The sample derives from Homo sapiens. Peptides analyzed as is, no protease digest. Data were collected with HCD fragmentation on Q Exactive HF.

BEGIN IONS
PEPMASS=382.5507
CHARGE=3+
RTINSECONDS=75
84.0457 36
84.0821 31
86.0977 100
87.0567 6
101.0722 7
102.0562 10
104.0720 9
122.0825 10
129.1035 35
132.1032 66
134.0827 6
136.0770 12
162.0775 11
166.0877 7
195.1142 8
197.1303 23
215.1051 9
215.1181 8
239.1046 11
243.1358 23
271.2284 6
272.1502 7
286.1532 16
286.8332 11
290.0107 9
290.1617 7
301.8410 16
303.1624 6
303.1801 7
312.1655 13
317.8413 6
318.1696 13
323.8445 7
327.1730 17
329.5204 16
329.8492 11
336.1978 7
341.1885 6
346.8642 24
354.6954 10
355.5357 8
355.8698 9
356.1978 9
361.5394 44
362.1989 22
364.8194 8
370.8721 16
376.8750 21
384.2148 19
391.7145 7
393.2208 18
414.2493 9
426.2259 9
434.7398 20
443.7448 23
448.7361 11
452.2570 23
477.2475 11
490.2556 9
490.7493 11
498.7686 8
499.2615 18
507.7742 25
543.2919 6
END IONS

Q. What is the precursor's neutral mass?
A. First m/z − 1.00728, then × 3: 1144.630 Da.

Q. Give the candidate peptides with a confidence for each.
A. REKEKNTQL (confidence 99%)

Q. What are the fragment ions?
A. Imm-E-H2O 84.0457, Imm-K-NH3 84.0821, Imm-L/I 86.0977, Imm-N 87.0567, Imm-Q 101.0722, Imm-E 102.0562, y1 132.1032, y2-NH3 243.1358, b4(2+) 272.1502, b2 286.1532, b5(2+) 336.1978, p-NH3(3+) 376.8750, b6-H2O(2+) 384.2148, b6(2+) 393.2208, b3 414.2493, b7-H2O(2+) 434.7398, b7(2+) 443.7448, b8-H2O(2+) 498.7686, b8-NH3(2+) 499.2615, b8(2+) 507.7742, b4 543.2919

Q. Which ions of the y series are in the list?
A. y1.

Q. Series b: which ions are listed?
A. b2, b3, b4, b5, b6, b7 and b8.